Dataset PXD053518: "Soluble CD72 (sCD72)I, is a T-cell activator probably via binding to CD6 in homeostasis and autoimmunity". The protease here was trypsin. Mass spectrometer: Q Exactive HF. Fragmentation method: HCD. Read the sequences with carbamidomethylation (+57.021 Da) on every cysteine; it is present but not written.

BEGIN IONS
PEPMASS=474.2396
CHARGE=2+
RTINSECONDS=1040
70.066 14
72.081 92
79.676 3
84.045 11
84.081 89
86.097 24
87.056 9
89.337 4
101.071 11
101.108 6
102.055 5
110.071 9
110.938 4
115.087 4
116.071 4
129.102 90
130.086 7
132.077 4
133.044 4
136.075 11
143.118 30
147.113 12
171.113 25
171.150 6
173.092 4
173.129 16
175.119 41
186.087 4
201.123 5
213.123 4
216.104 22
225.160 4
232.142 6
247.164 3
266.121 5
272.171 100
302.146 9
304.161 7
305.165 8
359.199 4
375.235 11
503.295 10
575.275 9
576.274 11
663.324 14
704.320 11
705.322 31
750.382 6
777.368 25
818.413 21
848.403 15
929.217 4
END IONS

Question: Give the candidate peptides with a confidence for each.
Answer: VANCQTVR, secure, 99%

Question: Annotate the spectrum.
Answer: imm(V) 72.08, imm(Q-17) 84.05, imm(N) 87.06, imm(Q) 101.07, imm(C(cam)) 133.04, a_2 143.12, b_2 171.11, y_1 175.12, y_3 375.24, y_4 503.30, y_5 663.32, y_6 777.37, y_7 848.40

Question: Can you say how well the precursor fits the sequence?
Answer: The deviation from the calculated m/z of 474.2400 is -0.8 ppm.

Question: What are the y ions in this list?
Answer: y1, y3, y4, y5, y6 and y7.

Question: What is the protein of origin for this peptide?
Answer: Transformation/transcription domain-associated protein (TRRAP, Q9Y4A5), residues 617 to 624.

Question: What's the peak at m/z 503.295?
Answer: The peak at m/z 503.295 comes from y_4, that is, the last 4 residues (QTVR), charge 1+.